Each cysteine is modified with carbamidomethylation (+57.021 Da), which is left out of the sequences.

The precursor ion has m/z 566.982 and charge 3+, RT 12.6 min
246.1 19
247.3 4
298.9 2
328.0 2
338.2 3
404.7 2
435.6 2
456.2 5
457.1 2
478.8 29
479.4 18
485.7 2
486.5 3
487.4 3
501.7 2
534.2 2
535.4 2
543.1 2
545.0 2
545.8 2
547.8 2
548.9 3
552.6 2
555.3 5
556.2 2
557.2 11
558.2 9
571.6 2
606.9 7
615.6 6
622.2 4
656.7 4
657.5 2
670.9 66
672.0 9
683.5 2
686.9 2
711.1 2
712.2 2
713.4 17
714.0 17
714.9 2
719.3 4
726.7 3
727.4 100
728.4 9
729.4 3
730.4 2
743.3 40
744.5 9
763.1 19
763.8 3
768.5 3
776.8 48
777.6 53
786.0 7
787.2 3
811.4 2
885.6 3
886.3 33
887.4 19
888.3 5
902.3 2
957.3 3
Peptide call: GRIEGTEARGNAQIVK (0.99)
PTMs: none
Calculated monoisotopic mass: 1697.9173 Da
Share of listed intensity explained: 51%
Bonds covered: 7 of 15
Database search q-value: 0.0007
Protein match: Elongation factor G (fusA, A0A2T5IP98)
Protein's organism: Trichococcus patagoniensis
Fragment ions: 246.1 y(2), 456.2 b(4), 457.1 b(4) M+1, 478.8 y(9)^2+, 487.4 y(4), 558.2 y(5), 606.9 b(12)^2+, 622.2 y(12)^2+, 670.9 b(13)^2+, 727.4 b(14)^2+, 743.3 b(7) or y(14)^2+, 776.8 b(15)^2+

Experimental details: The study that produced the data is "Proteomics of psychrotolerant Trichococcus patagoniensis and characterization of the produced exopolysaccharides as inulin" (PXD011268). In terms of species, the sample is from Trichococcus patagoniensis. The study examines cold adaptation in the psychrotolerant bacterium Trichococcus patagoniensis, which grows best at 30 °C but can grow below 0 °C and produces exopolysaccharide in the cold. Proteomes of cells grown at 0 °C and 30 °C were compared in quadruplicate cultures. Each sample was split into 4 gel slices, and the exopolysaccharide was characterised. Sample conditions: strain: DSM 18806T; material: cells; treatment: growth at 0 °C; extract: French press lysate, in-gel tryptic digest; fraction: gel slice b. enzyme=trypsin. Acquired on LTQ Orbitrap with CID. Fragment masses are of low resolution, good to about 0.5 m/z.